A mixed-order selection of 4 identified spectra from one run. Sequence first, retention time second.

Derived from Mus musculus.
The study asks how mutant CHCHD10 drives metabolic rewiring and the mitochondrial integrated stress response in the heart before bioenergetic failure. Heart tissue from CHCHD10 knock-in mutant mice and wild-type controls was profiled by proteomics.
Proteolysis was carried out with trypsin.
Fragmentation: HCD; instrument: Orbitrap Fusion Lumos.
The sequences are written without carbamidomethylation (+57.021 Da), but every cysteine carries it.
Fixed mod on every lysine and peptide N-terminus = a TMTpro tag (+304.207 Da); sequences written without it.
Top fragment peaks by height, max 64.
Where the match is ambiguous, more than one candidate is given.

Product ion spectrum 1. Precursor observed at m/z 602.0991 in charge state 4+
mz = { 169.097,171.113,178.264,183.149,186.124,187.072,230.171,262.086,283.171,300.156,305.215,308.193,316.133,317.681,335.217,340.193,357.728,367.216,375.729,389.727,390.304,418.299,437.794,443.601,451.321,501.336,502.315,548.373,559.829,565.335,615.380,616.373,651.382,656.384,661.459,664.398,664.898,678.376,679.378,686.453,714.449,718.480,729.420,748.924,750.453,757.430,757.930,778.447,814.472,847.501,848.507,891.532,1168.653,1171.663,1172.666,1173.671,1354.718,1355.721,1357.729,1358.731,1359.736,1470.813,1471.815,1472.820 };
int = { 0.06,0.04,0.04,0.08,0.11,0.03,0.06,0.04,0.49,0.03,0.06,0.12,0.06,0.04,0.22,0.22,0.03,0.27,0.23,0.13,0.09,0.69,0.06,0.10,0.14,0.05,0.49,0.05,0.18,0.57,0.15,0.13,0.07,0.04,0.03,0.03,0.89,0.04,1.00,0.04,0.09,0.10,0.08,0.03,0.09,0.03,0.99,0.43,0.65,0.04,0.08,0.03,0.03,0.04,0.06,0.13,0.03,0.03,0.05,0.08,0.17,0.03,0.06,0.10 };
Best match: IM(+15.99)NVIGEPIDERGPIK
Reliability: 0.99
Fragment matches:
* 451.321 = y1
* 661.459 = y3
* 718.480 = y4
* 437.794 = y5^2
* 502.315 = y6^2
* 335.217 = y6^3
* 559.829 = y7^2
* 616.373 = y8^2
* 664.898 = y9^2
* 443.601 = y9^3
* 729.420 = y10^2
* 757.930 = y11^2
* 814.472 = y12^2
* 418.299 = b1
* 565.335 = b2
* 679.378 = b3
* 778.447 = b4
* 891.532 = b5
* 656.384 = y9-NH3^2
* 748.924 = y11-H2O^2
* 501.336 = b2-CH4SO
* 615.380 = b3-CH4SO
* 714.449 = b4-CH4SO
* 390.304 = a1
* 651.382 = a3
* 750.453 = a4
* 171.113 = int(IG)
* 187.072 = int(GE)
* 262.086 = int(M(+15.99)N)
* 300.156 = int(IGE)
* 305.215 = intact tag
Elution time: 63.4 minutes

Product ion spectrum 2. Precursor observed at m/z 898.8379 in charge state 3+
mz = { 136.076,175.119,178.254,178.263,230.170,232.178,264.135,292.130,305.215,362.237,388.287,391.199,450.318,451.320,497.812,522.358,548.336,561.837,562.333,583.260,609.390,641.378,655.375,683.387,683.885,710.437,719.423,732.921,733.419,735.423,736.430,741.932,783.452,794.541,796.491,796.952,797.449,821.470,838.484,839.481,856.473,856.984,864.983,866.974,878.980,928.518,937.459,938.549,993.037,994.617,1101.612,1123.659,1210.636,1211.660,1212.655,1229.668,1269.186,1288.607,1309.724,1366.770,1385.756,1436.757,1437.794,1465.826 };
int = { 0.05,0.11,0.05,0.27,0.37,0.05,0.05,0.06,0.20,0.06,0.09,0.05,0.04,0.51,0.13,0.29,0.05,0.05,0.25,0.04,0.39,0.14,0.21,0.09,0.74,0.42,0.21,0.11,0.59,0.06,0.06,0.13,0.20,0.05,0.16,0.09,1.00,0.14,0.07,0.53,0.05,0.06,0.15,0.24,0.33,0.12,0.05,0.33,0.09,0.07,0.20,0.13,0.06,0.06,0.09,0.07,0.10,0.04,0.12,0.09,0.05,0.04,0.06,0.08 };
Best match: GKAEEWGVQYVETSAK
Reliability: 0.99
Fragment matches:
* 451.320 = y1
* 522.358 = y2
* 609.390 = y3
* 710.437 = y4
* 839.481 = y5
* 938.549 = y6
* 1101.612 = y7
* 1229.668 = y8
* 1385.756 = y10
* 362.237 = b1
* 794.541 = b2
* 994.617 = b4
* 497.812 = b4^2
* 1123.659 = b5
* 562.333 = b5^2
* 655.375 = b6^2
* 1366.770 = b7
* 683.885 = b7^2
* 1465.826 = b8
* 733.419 = b8^2
* 797.449 = b9^2
* 878.980 = b10^2
* 928.518 = b11^2
* 993.037 = b12^2
* 821.470 = y5-H2O
* 1211.660 = y8-H2O
* 1212.655 = y8-NH3
* 264.135 = int(QY-CO)
* 292.130 = int(QY)
* 391.199 = int(VQY)
* 136.076 = Imm-Y
* 305.215 = intact tag
Elution time: 62.4 minutes

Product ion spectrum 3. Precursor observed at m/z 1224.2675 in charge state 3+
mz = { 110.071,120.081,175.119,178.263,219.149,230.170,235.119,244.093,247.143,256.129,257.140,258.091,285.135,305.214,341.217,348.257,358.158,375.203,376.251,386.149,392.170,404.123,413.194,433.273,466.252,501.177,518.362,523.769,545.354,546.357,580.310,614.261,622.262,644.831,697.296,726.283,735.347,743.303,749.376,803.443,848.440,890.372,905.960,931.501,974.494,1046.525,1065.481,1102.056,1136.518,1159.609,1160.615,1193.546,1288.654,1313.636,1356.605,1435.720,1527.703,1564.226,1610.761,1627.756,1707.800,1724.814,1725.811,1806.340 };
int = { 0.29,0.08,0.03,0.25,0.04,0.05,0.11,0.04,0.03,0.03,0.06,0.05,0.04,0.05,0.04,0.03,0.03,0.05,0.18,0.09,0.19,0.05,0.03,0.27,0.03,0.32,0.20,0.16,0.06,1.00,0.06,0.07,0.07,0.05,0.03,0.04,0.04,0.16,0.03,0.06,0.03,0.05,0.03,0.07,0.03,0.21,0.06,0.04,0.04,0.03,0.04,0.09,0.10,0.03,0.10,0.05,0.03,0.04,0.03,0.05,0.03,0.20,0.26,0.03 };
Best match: AGLPCQDLEFVQFHPTGIYGAGCLITEGCR
Reliability: 0.99
Fragment matches:
* 175.119 = y1
* 392.170 = y3
* 622.262 = y5
* 735.347 = y6
* 1065.481 = y9
* 1136.518 = y10
* 1193.546 = y11
* 1356.605 = y12
* 1627.756 = y15
* 1724.814 = y16
* 376.251 = b1
* 433.273 = b2
* 546.357 = b3
* 803.443 = b5
* 931.501 = b6
* 1046.525 = b7
* 1159.609 = b8
* 1288.654 = b9
* 1435.720 = b10
* 1707.800 = y16-NH3
* 348.257 = a1
* 518.362 = a3
* 219.149 = int(FV-CO)
* 235.119 = int(HP)
* 244.093 = int(QD)
* 247.143 = int(FV)
* 256.129 = int(PTG)
* 257.140 = int(FH-CO)
* 258.091 = int(PC)
* 285.135 = int(FH)
* 375.203 = int(FVQ)
* 386.149 = int(PCQ)
* 404.123 = int(CQD)
* 413.194 = int(QFH)
* 501.177 = int(PCQD)
* 614.261 = int(PCQDL)
* 743.303 = int(PCQDLE)
* 110.071 = Imm-H
* 120.081 = Imm-F
* 305.214 = intact tag
* 1160.615 = b8+i
* 1725.811 = y16+i
Elution time: 94.6 minutes

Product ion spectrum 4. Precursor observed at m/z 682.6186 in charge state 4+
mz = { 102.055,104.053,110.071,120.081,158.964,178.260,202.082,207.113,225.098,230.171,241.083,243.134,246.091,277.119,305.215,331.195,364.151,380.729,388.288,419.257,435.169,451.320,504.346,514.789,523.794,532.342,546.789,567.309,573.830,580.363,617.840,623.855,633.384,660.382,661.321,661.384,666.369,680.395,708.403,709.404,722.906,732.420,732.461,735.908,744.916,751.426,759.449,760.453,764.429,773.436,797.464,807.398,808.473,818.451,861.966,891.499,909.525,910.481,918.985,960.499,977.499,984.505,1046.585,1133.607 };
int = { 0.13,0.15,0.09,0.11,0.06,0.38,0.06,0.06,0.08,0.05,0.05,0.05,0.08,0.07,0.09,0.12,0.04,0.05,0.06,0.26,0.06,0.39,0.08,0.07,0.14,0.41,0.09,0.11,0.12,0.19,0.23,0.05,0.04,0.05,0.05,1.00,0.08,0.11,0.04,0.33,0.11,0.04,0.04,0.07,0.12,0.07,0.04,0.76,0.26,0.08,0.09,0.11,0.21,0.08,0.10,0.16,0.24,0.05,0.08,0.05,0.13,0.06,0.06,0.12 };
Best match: NIEVMNSFELLSHTVEEK
Reliability: 0.99
Fragment matches:
* 451.320 = y1
* 580.363 = y2
* 709.404 = y3
* 808.473 = y4
* 909.525 = y5
* 1046.585 = y6
* 523.794 = y6^2
* 1133.607 = y7
* 567.309 = y7^2
* 623.855 = y8^2
* 680.395 = y9^2
* 744.916 = y10^2
* 818.451 = y11^2
* 861.966 = y12^2
* 918.985 = y13^2
* 984.505 = y14^2
* 419.257 = b1
* 532.342 = b2
* 661.384 = b3
* 760.453 = b4
* 891.499 = b5
* 960.499 = b14^2
* 514.789 = y6-H2O^2
* 735.908 = y10-H2O^2
* 910.481 = y13-NH3^2
* 504.346 = a2
* 633.384 = a3
* 732.461 = a4
* 202.082 = int(NS)
* 225.098 = int(SH)
* 243.134 = int(IE)
* 246.091 = int(MN)
* 277.119 = int(FE)
* 364.151 = int(SFE)
* 102.055 = Imm-E
* 104.053 = Imm-M
* 110.071 = Imm-H
* 120.081 = Imm-F
* 305.215 = intact tag
Elution time: 98.5 minutes